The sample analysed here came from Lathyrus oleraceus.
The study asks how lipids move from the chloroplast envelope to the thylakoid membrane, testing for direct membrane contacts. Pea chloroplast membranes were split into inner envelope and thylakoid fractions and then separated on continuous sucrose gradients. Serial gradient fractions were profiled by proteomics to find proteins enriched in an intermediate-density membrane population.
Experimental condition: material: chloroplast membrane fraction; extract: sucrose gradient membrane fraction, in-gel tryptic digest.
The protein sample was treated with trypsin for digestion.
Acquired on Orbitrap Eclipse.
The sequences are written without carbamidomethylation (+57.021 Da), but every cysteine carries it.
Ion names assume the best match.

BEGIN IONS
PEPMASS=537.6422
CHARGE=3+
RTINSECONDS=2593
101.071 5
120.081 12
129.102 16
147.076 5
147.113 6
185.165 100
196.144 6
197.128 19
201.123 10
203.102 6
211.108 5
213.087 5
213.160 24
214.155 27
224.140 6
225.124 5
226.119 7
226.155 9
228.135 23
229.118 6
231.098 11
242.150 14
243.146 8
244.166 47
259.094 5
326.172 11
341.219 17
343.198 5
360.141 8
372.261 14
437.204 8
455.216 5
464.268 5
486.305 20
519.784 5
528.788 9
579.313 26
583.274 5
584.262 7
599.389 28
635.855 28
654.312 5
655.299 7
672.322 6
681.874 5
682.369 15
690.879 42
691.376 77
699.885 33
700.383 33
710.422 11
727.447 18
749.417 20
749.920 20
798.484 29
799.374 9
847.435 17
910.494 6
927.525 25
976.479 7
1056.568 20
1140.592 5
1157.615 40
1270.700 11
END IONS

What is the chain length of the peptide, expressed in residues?
A total of 14 residues.

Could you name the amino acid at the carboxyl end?
K (lysine).

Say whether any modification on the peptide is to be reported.
Modifications to report: none.

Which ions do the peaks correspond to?
y1 +K 147.113
y2 +P 244.166
y3 +K 372.261
y4 +N 486.305
y5 +L 599.389
y6 +Q 727.447
y7 +A 798.484
y8 +E 927.525
y8^2+ 464.268
y9 +E 1056.568
y9^2+ 528.788
y10 +T 1157.615
y10^2+ 579.313
y11 +L 1270.700
y11^2+ 635.855
y12^2+ +Q 699.885
y13^2+ +V 749.417
b2 +IV 213.160
b3 +Q 341.219
y1-H2O 129.102
y2-H2O 226.155
y6-NH3 710.422
y8-NH3 910.494
y9-H2O^2+ 519.784
y10-NH3 1140.592
y12-H2O^2+ 690.879
y12-NH3^2+ 691.376
a2 185.165
internal-TE-CO 203.102
internal-TE-H2O 213.087
internal-QL-CO 214.155
internal-VQ 228.135
internal-TE 231.098
internal-QL 242.150
internal-NK 243.146
internal-EE 259.094
internal-QLT 343.198
internal-TEE 360.141
imm(Q) 101.071
y12^2+ M+1 700.383
y13^2+ M+1 749.920

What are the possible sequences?
IVQLTEEAQLNKPK
Confidence in the match: very strong